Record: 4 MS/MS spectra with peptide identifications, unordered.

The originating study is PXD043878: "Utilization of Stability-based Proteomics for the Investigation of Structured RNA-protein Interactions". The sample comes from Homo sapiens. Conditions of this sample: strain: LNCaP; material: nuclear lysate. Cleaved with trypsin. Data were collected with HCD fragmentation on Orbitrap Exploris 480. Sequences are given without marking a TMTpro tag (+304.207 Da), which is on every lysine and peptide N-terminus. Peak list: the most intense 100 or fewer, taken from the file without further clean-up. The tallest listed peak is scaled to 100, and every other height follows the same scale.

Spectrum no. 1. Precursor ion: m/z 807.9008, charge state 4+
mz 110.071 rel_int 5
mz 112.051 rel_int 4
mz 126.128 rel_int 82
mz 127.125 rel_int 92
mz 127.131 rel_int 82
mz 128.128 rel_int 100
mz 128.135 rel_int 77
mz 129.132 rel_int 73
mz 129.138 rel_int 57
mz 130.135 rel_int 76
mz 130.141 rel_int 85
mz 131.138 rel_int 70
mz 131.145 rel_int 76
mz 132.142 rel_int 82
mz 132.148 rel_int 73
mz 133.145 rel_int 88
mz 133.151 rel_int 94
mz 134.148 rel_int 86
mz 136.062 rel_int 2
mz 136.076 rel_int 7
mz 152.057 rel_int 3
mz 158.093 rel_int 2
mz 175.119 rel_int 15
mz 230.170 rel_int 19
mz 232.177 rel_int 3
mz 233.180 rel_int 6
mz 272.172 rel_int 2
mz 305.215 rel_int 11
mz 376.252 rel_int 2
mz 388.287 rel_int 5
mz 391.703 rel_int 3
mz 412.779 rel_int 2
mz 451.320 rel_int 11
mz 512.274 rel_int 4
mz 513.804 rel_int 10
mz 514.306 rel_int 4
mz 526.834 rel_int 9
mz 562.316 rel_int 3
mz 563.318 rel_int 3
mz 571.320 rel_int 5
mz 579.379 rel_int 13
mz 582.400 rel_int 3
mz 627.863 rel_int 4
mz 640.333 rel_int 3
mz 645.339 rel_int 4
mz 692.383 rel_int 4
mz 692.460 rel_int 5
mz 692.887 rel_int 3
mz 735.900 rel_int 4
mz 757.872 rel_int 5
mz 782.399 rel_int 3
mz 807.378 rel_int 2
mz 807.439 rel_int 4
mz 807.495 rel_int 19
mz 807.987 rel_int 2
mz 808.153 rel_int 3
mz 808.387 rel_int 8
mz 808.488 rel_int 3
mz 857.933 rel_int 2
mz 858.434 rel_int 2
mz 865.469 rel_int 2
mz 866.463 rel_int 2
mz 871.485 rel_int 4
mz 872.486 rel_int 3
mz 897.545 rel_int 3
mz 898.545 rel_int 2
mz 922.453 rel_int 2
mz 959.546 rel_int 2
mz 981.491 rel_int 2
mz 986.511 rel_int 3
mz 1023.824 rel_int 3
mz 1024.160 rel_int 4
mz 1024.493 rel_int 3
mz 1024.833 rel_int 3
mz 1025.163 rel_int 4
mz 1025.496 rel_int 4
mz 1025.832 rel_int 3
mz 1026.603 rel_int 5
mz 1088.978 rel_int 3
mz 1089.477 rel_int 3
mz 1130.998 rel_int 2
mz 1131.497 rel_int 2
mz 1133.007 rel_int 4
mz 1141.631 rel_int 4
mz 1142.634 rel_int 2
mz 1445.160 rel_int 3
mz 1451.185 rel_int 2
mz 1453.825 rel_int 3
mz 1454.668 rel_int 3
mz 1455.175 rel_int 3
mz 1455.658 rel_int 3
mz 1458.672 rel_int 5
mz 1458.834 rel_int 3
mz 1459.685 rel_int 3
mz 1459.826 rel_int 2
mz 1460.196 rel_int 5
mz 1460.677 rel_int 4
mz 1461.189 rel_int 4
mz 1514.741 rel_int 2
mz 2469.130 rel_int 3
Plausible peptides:
  KSLDSDESEDEEDDYQQKR - secure
Precursor error: -4.5 ppm
Share of listed intensity explained: 85%
Residues the ladder does not order: K1-S2, L3-D4, S5-D6, E9-D10, E12-D13, Y15-K18
Peaks accounted for: 126.128 reporter ion; 127.125 reporter ion; 127.131 reporter ion; 128.128 reporter ion; 128.135 reporter ion; 129.132 reporter ion; 129.138 reporter ion; 130.135 reporter ion; 130.141 reporter ion; 131.138 reporter ion; 131.145 reporter ion; 132.142 reporter ion; 132.148 reporter ion; 133.145 reporter ion; 133.151 reporter ion; 134.148 reporter ion; 136.076 Imm-Y; 158.093 y1-NH3+; 175.119 y1+; 305.215 cleaved tag; 412.779 b2++; 513.804 y5++; 514.306 y5++ iso1; 526.834 b4++; 562.316 y6-H2O++; 571.320 y6++; 627.863 b6++; 692.383 b7++; 692.887 b7++ iso1; 735.900 b8++; 757.872 y9++; 857.933 b10++; 858.434 b10++ iso1; 922.453 b11++; 1026.603 y5+; 1088.978 y15++; 1089.477 y15++ iso1; 1141.631 y6+; 1142.634 y6+ iso1; 1514.741 y9+

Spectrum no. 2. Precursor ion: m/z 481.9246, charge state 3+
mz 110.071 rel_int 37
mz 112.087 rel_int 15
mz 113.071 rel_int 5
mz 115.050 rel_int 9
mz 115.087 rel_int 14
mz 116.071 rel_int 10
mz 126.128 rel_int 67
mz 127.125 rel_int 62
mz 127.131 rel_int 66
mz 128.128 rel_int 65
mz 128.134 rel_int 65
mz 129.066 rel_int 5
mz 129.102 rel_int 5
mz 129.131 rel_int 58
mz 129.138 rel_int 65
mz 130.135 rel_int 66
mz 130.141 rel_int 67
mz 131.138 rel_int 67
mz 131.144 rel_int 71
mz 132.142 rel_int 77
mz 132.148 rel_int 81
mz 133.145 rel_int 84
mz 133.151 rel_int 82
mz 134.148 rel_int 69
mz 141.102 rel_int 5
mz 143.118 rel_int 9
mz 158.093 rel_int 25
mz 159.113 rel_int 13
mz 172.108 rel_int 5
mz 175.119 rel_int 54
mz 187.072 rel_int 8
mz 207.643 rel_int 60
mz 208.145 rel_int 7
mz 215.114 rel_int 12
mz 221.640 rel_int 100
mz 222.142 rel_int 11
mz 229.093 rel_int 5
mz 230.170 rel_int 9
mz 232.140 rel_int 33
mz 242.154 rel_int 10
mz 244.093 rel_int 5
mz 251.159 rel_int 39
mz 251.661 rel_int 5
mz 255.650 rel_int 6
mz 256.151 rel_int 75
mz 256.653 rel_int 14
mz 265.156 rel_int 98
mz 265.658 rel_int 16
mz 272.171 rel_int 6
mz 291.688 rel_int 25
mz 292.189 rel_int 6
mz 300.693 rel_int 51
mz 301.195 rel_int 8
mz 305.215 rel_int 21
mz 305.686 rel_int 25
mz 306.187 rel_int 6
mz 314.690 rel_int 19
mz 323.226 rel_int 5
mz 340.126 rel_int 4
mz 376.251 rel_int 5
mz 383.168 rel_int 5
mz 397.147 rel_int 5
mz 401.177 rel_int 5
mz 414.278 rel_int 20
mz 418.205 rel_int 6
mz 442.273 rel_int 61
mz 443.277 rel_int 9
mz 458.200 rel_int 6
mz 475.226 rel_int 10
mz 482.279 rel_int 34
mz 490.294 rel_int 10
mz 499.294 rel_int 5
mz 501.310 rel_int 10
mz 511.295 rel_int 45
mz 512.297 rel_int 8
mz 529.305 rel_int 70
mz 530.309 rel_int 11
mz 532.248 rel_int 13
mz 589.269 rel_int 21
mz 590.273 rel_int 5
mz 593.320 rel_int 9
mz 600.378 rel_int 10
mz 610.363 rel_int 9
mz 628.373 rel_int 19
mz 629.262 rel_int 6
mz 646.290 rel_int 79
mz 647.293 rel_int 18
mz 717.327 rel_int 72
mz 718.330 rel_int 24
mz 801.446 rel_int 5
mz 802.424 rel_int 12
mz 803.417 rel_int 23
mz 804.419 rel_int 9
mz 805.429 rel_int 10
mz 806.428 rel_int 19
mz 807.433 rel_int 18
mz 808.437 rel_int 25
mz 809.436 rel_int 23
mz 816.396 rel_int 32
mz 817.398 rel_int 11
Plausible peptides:
  HSVVAGGGGGEGR - secure
Precursor error: -2.1 ppm
Share of listed intensity explained: 81%
Residues the ladder does not order: G10-E11
Peaks accounted for: 110.071 Imm-H; 112.087 Imm-R-NH3; 115.050 int(GG); 126.128 reporter ion; 127.125 reporter ion; 127.131 reporter ion; 128.128 reporter ion; 128.134 reporter ion; 129.066 int(AG); 129.131 reporter ion; 129.138 reporter ion; 130.135 reporter ion; 130.141 reporter ion; 131.138 reporter ion; 131.144 reporter ion; 132.142 reporter ion; 132.148 reporter ion; 133.145 reporter ion; 133.151 reporter ion; 134.148 reporter ion; 158.093 y1-NH3+; 175.119 y1+; 187.072 int(GE); 215.114 y2-NH3+; 221.640 b1++; 222.142 b1++ iso1; 229.093 int(GGGG); 232.140 y2+; 244.093 int(GGE); 256.151 b2-H2O++; 256.653 b2-H2O++ iso1; 265.156 b2++; 265.658 b2++ iso1; 305.215 cleaved tag; 305.686 b3-H2O++; 306.187 b3-H2O++ iso1; 314.690 b3++; 401.177 y4-NH3+; 414.278 a1+; 418.205 y4+; 442.273 b1+; 443.277 b1+ iso1; 458.200 y5-NH3+; 475.226 y5+; 501.310 a2+; 511.295 b2-H2O+; 512.297 b2-H2O+ iso1; 529.305 b2+; 530.309 b2+ iso1; 532.248 y6+; 589.269 y7+; 590.273 y7+ iso1; 600.378 a3+; 610.363 b3-H2O+; 628.373 b3+; 629.262 y8-NH3+; 646.290 y8+; 647.293 y8+ iso1; 717.327 y9+; 718.330 y9+ iso1; 816.396 y10+; 817.398 y10+ iso1

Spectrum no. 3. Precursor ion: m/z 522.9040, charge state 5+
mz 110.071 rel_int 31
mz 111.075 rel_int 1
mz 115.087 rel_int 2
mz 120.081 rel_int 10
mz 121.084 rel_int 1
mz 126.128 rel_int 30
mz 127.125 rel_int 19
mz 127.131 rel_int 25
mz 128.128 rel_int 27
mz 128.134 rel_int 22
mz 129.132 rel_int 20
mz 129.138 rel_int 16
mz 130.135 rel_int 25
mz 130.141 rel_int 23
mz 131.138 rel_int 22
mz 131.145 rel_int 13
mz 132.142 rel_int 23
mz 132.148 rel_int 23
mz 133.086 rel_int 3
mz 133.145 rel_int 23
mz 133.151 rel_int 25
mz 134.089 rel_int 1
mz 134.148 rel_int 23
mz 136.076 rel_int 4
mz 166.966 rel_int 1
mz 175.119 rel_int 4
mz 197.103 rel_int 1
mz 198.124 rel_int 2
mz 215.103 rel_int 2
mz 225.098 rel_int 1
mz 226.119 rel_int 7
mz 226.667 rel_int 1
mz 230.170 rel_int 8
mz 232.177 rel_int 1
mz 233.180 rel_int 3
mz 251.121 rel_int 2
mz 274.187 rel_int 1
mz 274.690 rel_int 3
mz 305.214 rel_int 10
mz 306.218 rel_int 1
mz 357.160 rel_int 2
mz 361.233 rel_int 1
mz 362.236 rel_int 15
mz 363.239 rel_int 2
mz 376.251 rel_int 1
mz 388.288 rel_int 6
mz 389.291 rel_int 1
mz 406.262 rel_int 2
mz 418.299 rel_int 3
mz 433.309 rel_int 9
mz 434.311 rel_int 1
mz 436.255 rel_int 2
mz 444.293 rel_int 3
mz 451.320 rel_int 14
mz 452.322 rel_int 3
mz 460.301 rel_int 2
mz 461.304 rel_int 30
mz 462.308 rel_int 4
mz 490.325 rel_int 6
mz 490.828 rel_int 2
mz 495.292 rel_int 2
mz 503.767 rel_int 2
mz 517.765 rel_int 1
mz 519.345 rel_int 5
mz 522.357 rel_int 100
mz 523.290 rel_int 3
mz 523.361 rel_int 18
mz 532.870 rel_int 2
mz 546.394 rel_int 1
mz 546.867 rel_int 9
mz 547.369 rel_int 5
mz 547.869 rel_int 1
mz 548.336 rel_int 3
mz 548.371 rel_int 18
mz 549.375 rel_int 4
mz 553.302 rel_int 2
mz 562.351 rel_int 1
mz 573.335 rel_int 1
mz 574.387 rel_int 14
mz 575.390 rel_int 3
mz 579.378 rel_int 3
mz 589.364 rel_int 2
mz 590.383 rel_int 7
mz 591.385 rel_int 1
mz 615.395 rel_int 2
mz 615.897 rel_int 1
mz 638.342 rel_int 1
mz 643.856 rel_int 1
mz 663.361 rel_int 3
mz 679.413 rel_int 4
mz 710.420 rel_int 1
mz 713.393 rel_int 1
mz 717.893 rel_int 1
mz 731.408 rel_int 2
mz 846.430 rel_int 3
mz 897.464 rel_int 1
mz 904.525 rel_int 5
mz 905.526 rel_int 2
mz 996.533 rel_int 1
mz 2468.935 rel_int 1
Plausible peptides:
  GVIVDKDFSHPQMPK - secure
Precursor error: +0.6 ppm
Share of listed intensity explained: 70%
Residues the ladder does not order: V4-D7, F8-H10, P11-Q12
Peaks accounted for: 110.071 Imm-H; 111.075 Imm-H iso1; 120.081 Imm-F; 121.084 Imm-F iso1; 126.128 reporter ion; 127.125 reporter ion; 127.131 reporter ion; 128.128 reporter ion; 128.134 reporter ion; 129.132 reporter ion; 129.138 reporter ion; 130.135 reporter ion; 130.141 reporter ion; 131.138 reporter ion; 131.145 reporter ion; 132.142 reporter ion; 132.148 reporter ion; 133.145 reporter ion; 133.151 reporter ion; 134.148 reporter ion; 197.103 int(SH-CO); 198.124 int(PQ-CO); 215.103 int(VD); 225.098 int(SH); 226.119 int(PQ); 274.690 y2++; 305.214 cleaved tag; 306.218 cleaved tag iso1; 357.160 int(PQM); 362.236 b1+; 363.239 b1+ iso1; 433.309 a2+; 434.311 a2+ iso1; 451.320 y1+; 452.322 y1+ iso1; 461.304 b2+; 462.308 b2+ iso1; 546.394 a3+; 548.336 int(DK); 548.371 y2+; 549.375 y2+ iso1; 574.387 b3+; 575.390 b3+ iso1; 638.342 y8++; 663.361 int(DKD); 679.413 y3+; 904.525 y5+; 905.526 y5+ iso1

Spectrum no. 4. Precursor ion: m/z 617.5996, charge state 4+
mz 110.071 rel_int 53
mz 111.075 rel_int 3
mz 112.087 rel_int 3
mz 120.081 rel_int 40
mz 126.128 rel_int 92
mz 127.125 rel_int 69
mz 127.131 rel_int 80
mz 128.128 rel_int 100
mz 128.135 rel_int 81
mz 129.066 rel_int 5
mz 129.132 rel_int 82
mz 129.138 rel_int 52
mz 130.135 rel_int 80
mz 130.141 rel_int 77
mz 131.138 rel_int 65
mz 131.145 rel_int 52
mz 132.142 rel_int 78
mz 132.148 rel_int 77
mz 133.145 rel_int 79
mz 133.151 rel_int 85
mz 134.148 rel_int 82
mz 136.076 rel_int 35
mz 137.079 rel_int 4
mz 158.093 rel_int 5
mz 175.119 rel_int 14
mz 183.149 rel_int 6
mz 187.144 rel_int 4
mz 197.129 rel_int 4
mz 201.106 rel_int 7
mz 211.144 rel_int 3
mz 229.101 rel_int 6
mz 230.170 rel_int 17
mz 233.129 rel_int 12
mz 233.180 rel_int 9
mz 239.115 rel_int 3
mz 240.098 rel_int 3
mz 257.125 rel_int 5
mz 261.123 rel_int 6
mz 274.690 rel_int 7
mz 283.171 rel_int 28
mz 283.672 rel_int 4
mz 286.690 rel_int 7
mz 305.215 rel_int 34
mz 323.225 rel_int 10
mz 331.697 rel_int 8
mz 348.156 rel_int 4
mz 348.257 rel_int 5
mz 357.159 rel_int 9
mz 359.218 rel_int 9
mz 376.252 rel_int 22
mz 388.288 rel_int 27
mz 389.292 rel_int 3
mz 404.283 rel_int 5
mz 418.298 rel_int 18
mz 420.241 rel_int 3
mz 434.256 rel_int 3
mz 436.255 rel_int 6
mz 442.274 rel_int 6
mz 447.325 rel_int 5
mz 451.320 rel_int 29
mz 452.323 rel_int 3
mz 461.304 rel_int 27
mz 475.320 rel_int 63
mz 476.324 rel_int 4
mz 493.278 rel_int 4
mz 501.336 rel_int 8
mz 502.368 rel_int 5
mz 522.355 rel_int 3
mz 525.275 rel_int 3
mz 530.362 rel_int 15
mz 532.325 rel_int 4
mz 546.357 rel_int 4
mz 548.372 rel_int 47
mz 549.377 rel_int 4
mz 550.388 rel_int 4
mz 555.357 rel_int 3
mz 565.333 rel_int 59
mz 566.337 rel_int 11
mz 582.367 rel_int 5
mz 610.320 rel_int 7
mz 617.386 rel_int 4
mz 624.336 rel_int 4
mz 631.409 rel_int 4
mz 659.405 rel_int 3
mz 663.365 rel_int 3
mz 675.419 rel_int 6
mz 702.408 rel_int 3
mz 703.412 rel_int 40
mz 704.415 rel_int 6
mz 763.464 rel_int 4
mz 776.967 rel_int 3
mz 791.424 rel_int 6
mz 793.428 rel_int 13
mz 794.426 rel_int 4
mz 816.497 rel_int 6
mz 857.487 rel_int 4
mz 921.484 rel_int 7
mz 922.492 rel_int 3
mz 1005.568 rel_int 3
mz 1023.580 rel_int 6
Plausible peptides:
  DKPITFTQHQMPLFR - probable
Precursor error: -0.4 ppm
Share of listed intensity explained: 65%
Residues the ladder does not order: K2-T5, F6-H9, P12-F14
Peaks accounted for: 110.071 Imm-H; 111.075 Imm-H iso1; 112.087 Imm-R-NH3; 120.081 Imm-F; 126.128 reporter ion; 127.125 reporter ion; 127.131 reporter ion; 128.128 reporter ion; 128.135 reporter ion; 129.132 reporter ion; 129.138 reporter ion; 130.135 reporter ion; 130.141 reporter ion; 131.138 reporter ion; 131.145 reporter ion; 132.142 reporter ion; 132.148 reporter ion; 133.145 reporter ion; 133.151 reporter ion; 134.148 reporter ion; 158.093 y1-NH3+; 175.119 y1+; 305.215 cleaved tag; 420.241 b1+; 532.325 y4+; 582.367 b5++; 663.365 y5+; 791.424 y6+